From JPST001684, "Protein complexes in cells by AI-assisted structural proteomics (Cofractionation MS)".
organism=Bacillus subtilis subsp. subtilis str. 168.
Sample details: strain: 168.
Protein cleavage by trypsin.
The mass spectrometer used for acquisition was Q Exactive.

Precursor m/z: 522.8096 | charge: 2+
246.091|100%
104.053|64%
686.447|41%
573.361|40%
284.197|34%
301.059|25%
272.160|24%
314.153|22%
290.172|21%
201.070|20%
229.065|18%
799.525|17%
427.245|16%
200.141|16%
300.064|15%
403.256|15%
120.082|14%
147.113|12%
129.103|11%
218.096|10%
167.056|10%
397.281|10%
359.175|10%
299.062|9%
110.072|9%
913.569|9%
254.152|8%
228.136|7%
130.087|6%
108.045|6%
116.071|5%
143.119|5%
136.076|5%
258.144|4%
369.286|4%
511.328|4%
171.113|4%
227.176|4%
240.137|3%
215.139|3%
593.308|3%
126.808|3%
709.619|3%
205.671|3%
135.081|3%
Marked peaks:
147.113,y1
290.172,y2
403.256,y3
573.361,y5
686.447,y6
799.525,y7
913.569,y8
246.091,b2
359.175,b3
129.103,y1-H2O
130.087,y1-NH3
272.160,y2-H2O
229.065,b2-NH3
218.096,a2
143.119,int LG-CO
171.113,int LG
200.141,int NI-CO
227.176,int IL
228.136,int NI
284.197,int ILG
397.281,int ILGL
104.053,imm(M)
Putative peptide: MNILGLIE[Methyl]K 90%
Chemical formula: C47H85N11O13S
Precursor error: -0.2 ppm
Share of listed intensity explained: 71%
Bond coverage: 7 of 8
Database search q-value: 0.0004
Source protein: D-alanine aminotransferase (dat, O07597)
Species: Bacillus subtilis
Stretches of unproven order: G5-L6